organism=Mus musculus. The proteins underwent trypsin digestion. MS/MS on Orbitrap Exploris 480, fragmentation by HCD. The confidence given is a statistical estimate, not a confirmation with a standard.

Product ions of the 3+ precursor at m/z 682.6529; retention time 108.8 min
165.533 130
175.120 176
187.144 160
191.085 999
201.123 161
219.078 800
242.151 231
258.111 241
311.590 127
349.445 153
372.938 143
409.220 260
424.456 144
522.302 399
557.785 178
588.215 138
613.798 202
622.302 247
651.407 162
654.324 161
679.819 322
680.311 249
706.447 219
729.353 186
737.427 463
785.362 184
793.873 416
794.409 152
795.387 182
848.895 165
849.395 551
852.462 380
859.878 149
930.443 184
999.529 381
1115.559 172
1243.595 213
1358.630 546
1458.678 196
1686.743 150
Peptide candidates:
  SMIQEVDEDFDSKLSFR (99%)
Modifications: none
Formula: C88H136N22O32S
Calculated monoisotopic mass: 2044.9412 Da
Share of listed intensity explained: 72%
Cleavages seen: 12 of 16
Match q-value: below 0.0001
Precursor neutral mass: 2044.937 Da
Fragment matches: 175.120 -> y(1)+; 191.085 -> a(2)+; 201.123 -> LS internal; 219.078 -> b(2)+; 242.151 -> IQ internal; 258.111 -> QE internal; 409.220 -> y(3)+; 522.302 -> y(4)+; 557.785 -> y(9)++; 613.798 -> y(10)-NH3++; 622.302 -> y(10)++; 679.819 -> y(11)++; 729.353 -> y(12)++; 737.427 -> y(6)+; 785.362 -> b(7)-H2O+; 793.873 -> y(13)++; 848.895 -> y(14)-H2O++; 849.395 -> y(14)-NH3++; 852.462 -> y(7)+; 999.529 -> y(8)+; 1243.595 -> y(10)+; 1358.630 -> y(11)+